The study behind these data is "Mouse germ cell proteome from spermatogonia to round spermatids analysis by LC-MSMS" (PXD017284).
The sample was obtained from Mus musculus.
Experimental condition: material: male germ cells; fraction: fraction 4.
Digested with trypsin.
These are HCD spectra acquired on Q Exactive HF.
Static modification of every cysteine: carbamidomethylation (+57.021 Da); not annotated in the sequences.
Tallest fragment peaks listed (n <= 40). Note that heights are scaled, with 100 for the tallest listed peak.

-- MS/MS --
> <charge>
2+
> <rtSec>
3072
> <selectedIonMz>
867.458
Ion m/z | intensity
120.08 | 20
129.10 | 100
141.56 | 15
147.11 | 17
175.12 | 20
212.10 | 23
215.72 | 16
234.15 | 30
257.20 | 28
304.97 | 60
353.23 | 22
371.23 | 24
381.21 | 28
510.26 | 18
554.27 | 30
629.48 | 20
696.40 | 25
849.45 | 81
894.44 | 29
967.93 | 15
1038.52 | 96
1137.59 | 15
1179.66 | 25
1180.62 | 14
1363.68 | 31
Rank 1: KKNPEVPVNFAEFSK
Confidence: confident
Monoisotopic mass: 1732.9148 Da; Intensity explained: 60%; Backbone bonds with an ion: 8 of 14; From protein: High mobility group protein B3 (Hmgb3, O54879); Order taken from the database: P4-E5, P7-A11
Labelled peaks: 147.11: y1, 234.15: y2, 381.21: y3, 510.26: y4, 1038.52: y9, 1137.59: y10, 1363.68: y12, 257.20: b2, 371.23: b3, 696.40: b6, 129.10: y1-H2O, 353.23: b3-H2O, 212.10: NP internal, 120.08: imm. F